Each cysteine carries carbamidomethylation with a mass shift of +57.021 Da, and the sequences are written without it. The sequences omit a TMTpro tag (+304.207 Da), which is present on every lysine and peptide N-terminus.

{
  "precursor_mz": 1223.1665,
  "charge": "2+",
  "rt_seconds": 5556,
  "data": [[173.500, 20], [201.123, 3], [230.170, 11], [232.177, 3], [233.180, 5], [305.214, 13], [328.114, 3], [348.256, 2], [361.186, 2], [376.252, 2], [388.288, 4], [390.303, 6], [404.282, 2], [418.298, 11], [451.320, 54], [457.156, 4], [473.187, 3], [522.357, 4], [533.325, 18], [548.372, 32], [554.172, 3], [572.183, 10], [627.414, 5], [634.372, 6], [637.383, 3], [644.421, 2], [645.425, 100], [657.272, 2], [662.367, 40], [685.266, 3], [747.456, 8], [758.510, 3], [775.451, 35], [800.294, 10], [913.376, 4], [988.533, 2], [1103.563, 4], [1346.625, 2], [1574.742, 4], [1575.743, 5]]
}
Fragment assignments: 305.214 whole tag; 328.114 internal PDD; 390.303 a1; 418.298 b1; 451.320 y1; 457.156 internal PDDE; 473.187 internal DEDL; 533.325 b2; 548.372 y2; 572.183 internal PDDED; 627.414 y3-H2O; 634.372 a3; 645.425 y3; 662.367 b3; 685.266 internal PDDEDL; 747.456 a4; 758.510 y4; 775.451 b4; 1346.625 b9; 1574.742 b11; 1575.743 b11+i
Putative IDs:
  LDEIPDDEDLDLIPPK, 99%
Calculated mass: 2444.3183 Da; Precursor mass error: +0.0 ppm; Explained intensity: 81%; Neutral mass: 2444.318 Da

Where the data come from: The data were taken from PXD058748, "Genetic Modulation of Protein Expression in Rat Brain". Species of origin: Rattus norvegicus. Conditions of this sample: material: whole brain. The enzyme used for digestion was trypsin. Spectra from Orbitrap Fusion, fragmentation method HCD.